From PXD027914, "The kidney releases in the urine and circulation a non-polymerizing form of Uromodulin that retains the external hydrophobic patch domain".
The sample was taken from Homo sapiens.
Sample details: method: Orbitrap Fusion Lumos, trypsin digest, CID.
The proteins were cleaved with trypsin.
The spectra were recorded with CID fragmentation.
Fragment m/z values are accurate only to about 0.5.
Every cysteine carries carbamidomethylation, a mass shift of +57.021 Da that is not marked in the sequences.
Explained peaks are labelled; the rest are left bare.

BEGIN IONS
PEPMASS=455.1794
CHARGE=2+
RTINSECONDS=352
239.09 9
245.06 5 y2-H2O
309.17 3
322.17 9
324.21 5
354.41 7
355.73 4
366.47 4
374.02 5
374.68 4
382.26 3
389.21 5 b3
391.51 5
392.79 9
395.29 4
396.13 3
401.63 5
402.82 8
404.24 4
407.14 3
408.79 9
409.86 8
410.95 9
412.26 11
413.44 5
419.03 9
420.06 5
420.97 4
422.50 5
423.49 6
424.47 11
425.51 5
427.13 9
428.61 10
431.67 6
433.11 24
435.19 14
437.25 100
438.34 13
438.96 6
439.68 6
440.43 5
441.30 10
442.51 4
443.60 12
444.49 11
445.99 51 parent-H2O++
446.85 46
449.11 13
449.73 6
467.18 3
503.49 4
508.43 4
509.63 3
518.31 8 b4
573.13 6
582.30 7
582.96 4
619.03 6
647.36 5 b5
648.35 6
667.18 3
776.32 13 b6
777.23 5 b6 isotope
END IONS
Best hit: KEMEEED, 70%
Precursor neutral mass: 908.344 Da